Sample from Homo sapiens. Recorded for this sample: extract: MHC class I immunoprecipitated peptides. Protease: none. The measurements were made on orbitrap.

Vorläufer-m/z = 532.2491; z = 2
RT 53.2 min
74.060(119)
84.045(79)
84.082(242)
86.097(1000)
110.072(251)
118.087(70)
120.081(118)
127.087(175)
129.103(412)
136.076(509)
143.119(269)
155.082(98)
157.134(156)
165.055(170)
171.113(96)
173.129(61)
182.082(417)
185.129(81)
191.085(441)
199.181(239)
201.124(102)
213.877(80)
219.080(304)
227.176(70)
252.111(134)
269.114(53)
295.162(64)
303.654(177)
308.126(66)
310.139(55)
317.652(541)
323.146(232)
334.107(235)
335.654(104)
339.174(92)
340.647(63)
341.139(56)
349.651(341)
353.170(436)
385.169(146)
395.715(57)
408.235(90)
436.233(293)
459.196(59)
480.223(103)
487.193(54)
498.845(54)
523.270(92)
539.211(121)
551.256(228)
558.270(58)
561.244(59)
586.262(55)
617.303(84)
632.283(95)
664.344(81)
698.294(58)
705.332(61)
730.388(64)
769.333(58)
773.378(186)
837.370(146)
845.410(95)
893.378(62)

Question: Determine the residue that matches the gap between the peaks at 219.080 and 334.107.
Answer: Gap 115.027: aspartate (D), residue mass 115.027.

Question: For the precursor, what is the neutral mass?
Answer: 1062.484 Da, obtained as 2 × (m/z − 1.00728).

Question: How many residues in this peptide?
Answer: The peptide is 10 residues long.

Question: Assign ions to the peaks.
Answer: {"182.082": "y1+", "295.162": "y2+", "617.303": "y6+", "730.388": "y7+", "845.410": "y8+", "219.080": "b2+", "334.107": "b3+", "698.294": "b7+", "349.651": "b7++", "769.333": "b8+", "385.169": "b8++", "155.082": "b2-CH4SO+", "340.647": "b7-H2O++", "705.332": "b8-CH4SO+", "191.085": "a2+", "252.111": "GGH internal", "323.146": "GGHA internal", "86.097": "immonium L/I", "110.072": "immonium H", "136.076": "immonium Y"}

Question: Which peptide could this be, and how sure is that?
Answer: M(ox)ADIGGHAIY
Confidence in the match: secure, 99%

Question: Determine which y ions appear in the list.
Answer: y1, y2, y6, y7 and y8.